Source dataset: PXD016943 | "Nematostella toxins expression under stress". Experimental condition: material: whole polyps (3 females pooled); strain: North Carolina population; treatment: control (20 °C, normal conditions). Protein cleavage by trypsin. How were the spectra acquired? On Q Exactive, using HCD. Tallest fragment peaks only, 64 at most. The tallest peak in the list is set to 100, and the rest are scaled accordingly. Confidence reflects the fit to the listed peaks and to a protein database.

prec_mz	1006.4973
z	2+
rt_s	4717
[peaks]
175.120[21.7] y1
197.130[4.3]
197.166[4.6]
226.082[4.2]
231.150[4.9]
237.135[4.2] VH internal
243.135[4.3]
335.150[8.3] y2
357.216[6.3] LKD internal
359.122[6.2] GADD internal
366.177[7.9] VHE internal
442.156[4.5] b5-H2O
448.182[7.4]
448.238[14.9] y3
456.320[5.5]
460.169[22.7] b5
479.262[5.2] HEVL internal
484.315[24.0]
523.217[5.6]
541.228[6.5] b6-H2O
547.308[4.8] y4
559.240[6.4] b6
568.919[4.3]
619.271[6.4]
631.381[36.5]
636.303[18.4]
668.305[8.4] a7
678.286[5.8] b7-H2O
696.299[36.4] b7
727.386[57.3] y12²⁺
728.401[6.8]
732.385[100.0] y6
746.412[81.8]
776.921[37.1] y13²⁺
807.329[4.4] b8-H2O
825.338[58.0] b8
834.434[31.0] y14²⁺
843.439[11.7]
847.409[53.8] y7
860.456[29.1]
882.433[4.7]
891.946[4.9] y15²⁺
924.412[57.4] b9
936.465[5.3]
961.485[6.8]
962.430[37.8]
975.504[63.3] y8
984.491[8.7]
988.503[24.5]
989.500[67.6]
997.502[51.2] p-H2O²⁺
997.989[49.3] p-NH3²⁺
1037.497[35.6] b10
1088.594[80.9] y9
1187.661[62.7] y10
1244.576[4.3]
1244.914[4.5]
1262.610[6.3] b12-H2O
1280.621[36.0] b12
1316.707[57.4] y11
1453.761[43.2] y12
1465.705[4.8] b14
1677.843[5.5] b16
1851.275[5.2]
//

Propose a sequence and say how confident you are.
#1 TGADDVHEVLKDGQVLC(+57.02)R [good]